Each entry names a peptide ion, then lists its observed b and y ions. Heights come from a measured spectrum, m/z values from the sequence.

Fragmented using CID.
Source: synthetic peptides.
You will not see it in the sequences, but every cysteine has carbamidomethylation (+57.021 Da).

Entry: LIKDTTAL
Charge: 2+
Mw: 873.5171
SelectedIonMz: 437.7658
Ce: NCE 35
质荷比;相对强度;归属
132.102;9;y1
203.139;13;y2
227.175;27;b2
304.187;2;y3
324.682;5;y6^2
355.270;5;b3
372.219;17;b7^2
381.224;4;y7^2
405.234;3;y4
470.297;2;b4
520.261;3;y5
571.345;2;b5
648.356;100;y6
672.393;10;b6
743.430;39;b7
761.440;5;y7

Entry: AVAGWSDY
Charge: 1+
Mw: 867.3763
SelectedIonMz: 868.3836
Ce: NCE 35
质荷比;相对强度;归属
297.108;2;y2
299.171;2;b4
384.140;9;y3
485.251;51;b5
570.219;15;y4
572.283;28;b6
627.241;25;y5
687.310;71;b7
698.278;100;y6
797.346;6;y7

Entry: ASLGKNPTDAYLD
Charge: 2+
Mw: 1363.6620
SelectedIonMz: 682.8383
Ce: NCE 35
质荷比;相对强度;归属
247.129;15;y2
329.182;2;b4
385.214;2;b8^2
410.192;9;y3
442.727;1;b9^2
457.277;12;b5
478.246;8;b10^2
481.229;5;y4
559.777;63;b11^2
571.320;23;b6
596.256;3;y5
603.804;25;y11^2
616.320;100;b12^2
647.320;3;y12^2
668.373;2;b7
769.420;7;b8
794.357;18;y7
884.447;16;b9
908.400;9;y8
955.484;35;b10
1036.495;3;y9
1093.516;10;y10
1118.548;59;b11
1206.600;1;y11

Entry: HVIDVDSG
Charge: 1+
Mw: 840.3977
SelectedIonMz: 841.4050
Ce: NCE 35
质荷比;相对强度;归属
237.135;5;b2
350.219;16;b3
377.167;2;y4
465.246;37;b4
564.314;87;b5
605.278;26;y6
679.341;100;b6
704.346;5;y7
766.373;50;b7

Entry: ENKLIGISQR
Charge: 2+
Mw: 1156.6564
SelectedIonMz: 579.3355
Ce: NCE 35
质荷比;相对强度;归属
175.119;2;y1
299.682;1;b5^2
303.178;5;y2
337.203;2;y6^2
372.188;14;b3
384.734;4;b7^2
390.210;90;y3
428.250;3;b8^2
457.793;4;y8^2
485.272;15;b4
492.280;2;b9^2
503.294;8;y4
514.814;7;y9^2
560.315;100;y5
598.356;8;b5
655.377;1;b6
673.399;40;y6
768.461;11;b7
786.483;30;y7
855.493;1;b8
914.578;2;y8
983.552;3;b9
1028.621;2;y9

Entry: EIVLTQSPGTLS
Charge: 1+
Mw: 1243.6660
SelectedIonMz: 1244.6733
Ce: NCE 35
质荷比;相对强度;归属
455.286;1;b4
474.256;22;y5
556.334;4;b5
561.288;21;y6
684.393;7;b6
689.346;7;y7
771.425;45;b7
790.394;9;y8
868.477;1;b8
903.478;13;y9
925.499;4;b9
1002.547;6;y10
1026.547;29;b10
1139.631;100;b11

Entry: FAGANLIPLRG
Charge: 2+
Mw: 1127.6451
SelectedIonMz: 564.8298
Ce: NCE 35
质荷比;相对强度;归属
219.113;4;b2
232.140;2;y2
276.134;4;b3
347.171;4;b4
427.266;1;y8^2
442.277;100;y4
461.214;5;b5
491.296;2;y10^2
527.314;10;b10^2
555.361;36;y5
574.298;6;b6
668.445;11;y6
687.382;31;b7
782.488;16;y7
784.435;1;b8
853.525;2;y8
897.519;2;b9
910.547;11;y9
981.584;1;y10

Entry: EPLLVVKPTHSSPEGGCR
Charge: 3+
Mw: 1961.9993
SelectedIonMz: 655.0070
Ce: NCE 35
质荷比;相对强度;归属
338.148;8;y6^2
449.193;13;y4
453.271;3;b4
493.709;5;y9^2
552.339;5;b5
557.835;3;b10^2
578.235;8;y5
592.759;50;y11^2
601.351;5;b11^2
644.867;11;b12^2
675.288;63;y6
706.341;100;y13^2
755.875;79;y14^2
757.914;5;b14^2
762.320;24;y7
812.417;18;y15^2
849.352;29;y8
868.959;11;y16^2
986.411;3;y9

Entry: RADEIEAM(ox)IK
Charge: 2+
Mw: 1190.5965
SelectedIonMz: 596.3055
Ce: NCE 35
质荷比;相对强度;归属
260.197;18;y2
343.172;64;b3
393.193;27;b7^2
466.711;18;b8^2
472.215;27;b4
478.269;73;y4
482.736;18;y8^2
518.255;9;y9^2
585.299;45;b5
714.342;100;b6
720.396;18;y6
785.379;55;b7
849.439;36;y7
932.414;55;b8
1045.498;36;b9

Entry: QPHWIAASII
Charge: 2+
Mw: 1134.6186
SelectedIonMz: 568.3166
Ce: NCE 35
质荷比;相对强度;归属
245.186;7;y2
332.218;7;y3
403.255;10;y4
446.227;15;b8^2
455.761;3;y8^2
474.292;7;y5
502.769;100;b9^2
504.287;3;y9^2
549.257;2;b4
587.376;3;y6
662.341;8;b5
733.378;5;b6
804.415;13;b7
891.447;18;b8
1004.531;12;b9

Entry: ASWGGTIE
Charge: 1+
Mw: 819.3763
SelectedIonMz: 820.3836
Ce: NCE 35
质荷比;相对强度;归属
402.177;3;b4
419.214;6;y4
459.199;8;b5
476.235;14;y5
560.246;33;b6
662.314;69;y6
673.330;100;b7

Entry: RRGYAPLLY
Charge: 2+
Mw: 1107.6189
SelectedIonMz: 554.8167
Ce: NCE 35
质荷比;相对强度;归属
182.081;16;y1
295.165;21;y2
302.669;4;b5^2
313.210;5;b2
351.196;16;b6^2
370.231;3;b3
408.249;83;y3
464.280;100;b8^2
476.766;3;y8^2
505.302;16;y4
533.294;10;b4
576.339;4;y5
604.331;14;b5
701.384;1;b6
796.424;2;y7
814.468;16;b7
927.552;13;b8
952.525;2;y8